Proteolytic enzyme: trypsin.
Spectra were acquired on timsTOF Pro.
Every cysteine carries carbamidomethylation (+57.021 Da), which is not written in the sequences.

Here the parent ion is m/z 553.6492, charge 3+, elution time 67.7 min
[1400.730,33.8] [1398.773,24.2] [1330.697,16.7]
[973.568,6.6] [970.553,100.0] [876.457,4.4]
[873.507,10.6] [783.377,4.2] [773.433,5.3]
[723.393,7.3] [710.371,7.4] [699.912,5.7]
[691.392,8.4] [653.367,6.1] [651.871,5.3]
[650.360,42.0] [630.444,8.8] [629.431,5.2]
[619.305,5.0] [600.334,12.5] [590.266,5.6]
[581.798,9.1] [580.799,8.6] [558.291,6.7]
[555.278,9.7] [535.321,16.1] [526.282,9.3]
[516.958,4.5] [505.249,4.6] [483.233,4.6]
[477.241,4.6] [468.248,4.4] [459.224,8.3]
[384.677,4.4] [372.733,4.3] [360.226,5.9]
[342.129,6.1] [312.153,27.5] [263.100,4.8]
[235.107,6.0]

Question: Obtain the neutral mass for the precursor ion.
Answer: The m/z less the proton mass (1.00728), all multiplied by 3, is 1657.926 Da.

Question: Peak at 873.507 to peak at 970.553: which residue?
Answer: The observed gap, 97.046, agrees with the residue mass of proline (P), 97.053.

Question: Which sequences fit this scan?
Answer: LFVTEVPEDLKQIK
Certainty: near certain

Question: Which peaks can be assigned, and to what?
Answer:
342.129,int(PED)
360.226,b3
372.733,y6++
535.321,y9++
629.431,y5
650.360,y11++
691.392,y12-NH3++
773.433,y13++
873.507,y7
970.553,y8
1398.773,y12

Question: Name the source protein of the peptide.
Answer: Histidine kinase (BKM63_00975, A0A1J7CD92), residues 27 to 40.